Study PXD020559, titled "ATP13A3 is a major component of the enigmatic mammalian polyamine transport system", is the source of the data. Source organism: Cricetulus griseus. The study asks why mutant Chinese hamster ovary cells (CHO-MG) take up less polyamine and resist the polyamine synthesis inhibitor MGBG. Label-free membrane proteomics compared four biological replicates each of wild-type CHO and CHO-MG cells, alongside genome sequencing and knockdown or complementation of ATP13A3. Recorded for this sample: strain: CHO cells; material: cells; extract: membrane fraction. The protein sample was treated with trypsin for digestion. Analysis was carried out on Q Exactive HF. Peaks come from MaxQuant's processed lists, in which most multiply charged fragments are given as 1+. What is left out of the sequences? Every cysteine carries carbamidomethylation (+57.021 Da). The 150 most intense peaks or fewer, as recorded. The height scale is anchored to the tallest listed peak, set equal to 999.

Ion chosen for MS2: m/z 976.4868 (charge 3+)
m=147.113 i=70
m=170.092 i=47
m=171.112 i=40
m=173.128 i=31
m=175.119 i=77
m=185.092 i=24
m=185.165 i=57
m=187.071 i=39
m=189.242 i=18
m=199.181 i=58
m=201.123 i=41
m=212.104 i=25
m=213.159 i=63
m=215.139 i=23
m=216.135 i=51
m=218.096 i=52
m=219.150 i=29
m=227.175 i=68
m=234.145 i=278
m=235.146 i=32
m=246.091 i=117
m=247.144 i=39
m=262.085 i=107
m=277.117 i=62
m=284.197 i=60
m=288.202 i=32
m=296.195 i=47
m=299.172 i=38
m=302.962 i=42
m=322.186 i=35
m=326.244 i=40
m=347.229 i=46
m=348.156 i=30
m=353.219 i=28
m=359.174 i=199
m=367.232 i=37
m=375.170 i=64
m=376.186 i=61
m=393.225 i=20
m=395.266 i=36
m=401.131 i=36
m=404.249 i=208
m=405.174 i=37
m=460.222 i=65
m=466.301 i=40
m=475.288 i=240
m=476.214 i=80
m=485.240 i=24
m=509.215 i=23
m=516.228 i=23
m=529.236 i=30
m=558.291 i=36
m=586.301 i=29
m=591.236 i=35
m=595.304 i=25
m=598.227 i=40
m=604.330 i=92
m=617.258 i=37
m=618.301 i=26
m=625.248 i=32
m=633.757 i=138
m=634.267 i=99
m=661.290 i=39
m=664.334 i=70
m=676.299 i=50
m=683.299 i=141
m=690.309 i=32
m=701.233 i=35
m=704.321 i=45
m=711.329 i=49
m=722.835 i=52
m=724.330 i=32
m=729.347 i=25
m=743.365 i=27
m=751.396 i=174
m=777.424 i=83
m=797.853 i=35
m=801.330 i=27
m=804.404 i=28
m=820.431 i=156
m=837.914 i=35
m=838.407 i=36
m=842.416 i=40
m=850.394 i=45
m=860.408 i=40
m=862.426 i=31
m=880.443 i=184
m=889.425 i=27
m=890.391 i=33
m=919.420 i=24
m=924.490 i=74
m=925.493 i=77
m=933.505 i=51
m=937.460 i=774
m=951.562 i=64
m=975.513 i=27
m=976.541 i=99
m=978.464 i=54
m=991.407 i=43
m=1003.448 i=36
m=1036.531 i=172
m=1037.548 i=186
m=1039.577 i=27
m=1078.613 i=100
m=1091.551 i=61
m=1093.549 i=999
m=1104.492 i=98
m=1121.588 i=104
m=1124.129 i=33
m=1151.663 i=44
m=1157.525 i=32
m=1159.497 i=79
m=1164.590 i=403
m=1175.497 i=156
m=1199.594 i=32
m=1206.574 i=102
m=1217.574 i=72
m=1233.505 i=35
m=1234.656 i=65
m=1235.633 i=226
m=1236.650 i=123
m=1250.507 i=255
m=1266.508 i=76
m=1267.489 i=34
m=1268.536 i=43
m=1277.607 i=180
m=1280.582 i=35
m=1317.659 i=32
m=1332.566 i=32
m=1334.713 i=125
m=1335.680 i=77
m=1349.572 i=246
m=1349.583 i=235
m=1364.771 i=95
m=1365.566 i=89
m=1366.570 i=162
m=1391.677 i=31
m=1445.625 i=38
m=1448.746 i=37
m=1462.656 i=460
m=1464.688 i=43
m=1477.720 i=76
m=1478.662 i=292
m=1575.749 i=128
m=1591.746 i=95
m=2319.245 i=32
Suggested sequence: ACHILECPEGLAQDVISTIGQAFELR [fairly high]
Molecular formula: C126H203N35O41S2
Explained intensity: 17%
Bonds covered: 12 of 25
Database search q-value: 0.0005
Observed mass: 2926.439 Da
Fragment ions: 175.119 [y1+] | 288.202 [y2+] | 595.304 [b5+] | 676.299 [b12++] | 724.330 [b6+] | 797.853 [b14++] | 820.431 [y7+] | 933.505 [y8+] | 1093.549 [y20-H2O++] | 1121.588 [y10+] | 1234.656 [y11+] | 1280.582 [b11+] | 1448.746 [y13+] | 1462.656 [b13-NH3+]